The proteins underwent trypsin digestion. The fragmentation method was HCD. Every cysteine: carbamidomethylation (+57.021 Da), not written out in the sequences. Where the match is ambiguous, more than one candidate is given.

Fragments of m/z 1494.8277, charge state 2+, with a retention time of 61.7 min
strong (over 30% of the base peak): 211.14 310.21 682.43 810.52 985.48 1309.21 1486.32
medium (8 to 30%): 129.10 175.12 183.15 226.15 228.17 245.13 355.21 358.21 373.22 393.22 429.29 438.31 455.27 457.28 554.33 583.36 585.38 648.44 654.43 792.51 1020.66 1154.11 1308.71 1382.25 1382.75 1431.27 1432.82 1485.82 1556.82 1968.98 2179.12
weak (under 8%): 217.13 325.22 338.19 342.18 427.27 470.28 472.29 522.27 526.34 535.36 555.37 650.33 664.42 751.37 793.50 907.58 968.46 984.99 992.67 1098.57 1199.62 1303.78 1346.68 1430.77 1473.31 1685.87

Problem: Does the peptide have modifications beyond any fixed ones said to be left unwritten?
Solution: No, there is none to report.

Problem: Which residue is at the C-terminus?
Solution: Arginine, R.

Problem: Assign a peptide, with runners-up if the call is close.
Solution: KPFPLVKPLPGEEPLFTIPHTQEAFR
Reliability: very high

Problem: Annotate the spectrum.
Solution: 175.12 = y1; 393.22 = y3; 522.27 = y4; 650.33 = y5; 751.37 = y6; 985.48 = y8; 1098.57 = y9; 1199.62 = y10; 1346.68 = y11; 1556.82 = y13; 1685.87 = y14; 1968.98 = y17; 984.99 = y17^2; 2179.12 = y19; 1154.11 = y20^2; 1308.71 = y23^2; 1382.25 = y24^2; 1430.77 = y25^2; 226.15 = b2; 373.22 = b3; 470.28 = b4; 583.36 = b5; 682.43 = b6; 810.52 = b7; 907.58 = b8; 1020.66 = b9; 1303.78 = b12; 1432.82 = b13; 968.46 = y8-NH3; 355.21 = b3-H2O; 664.42 = b6-H2O; 792.51 = b7-H2O; 793.50 = b7-NH3; 555.37 = a5; 654.43 = a6; 992.67 = a9; 1485.82 = p-H2O^2; 1486.32 = p-NH3^2; 183.15 = internal PL-CO; 211.14 = internal PL; 217.13 = internal PF-CO; 228.17 = internal VK; 245.13 = internal PF; 310.21 = internal PLV; 325.22 = internal VKP; 342.18 = internal PFP; 358.21 = internal FPL; 438.31 = internal PLVK; 455.27 = internal PFPL; 457.28 = internal FPLV; 535.36 = internal PLVKP; 554.33 = internal PFPLV; 648.44 = internal PLVKPL; 1309.21 = y23^2 13C; 1382.75 = y24^2 13C; 1431.27 = y25^2 13C